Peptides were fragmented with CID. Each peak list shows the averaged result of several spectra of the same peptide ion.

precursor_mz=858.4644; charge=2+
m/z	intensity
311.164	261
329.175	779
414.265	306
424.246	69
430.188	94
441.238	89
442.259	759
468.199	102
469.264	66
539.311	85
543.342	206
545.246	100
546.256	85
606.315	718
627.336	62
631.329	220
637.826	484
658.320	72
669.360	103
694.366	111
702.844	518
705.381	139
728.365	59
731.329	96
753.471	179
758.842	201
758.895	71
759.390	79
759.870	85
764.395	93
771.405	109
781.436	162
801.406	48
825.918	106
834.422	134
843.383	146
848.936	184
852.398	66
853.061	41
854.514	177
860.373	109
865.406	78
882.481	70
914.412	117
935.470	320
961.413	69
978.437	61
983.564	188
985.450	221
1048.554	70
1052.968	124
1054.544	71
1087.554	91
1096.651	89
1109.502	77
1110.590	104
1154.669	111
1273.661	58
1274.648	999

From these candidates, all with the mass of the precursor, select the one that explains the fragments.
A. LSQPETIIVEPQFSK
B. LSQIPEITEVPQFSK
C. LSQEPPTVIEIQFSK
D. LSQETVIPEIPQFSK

B

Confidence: 99%
Annotated peaks: b3-H2O at 311.164 | b3 at 329.175 | a4 at 414.265 | b4-H2O at 424.246 | b4 at 442.259 | b5 at 539.311 | y5 at 606.315 | y11²⁺ at 637.826 | y12²⁺ at 694.366 | y6 at 705.381 | b7 at 781.436 | y7 at 834.422 | b8 at 882.481 | y8 at 935.470 | y9 at 1048.554 | b10 at 1110.590 | y11 at 1274.648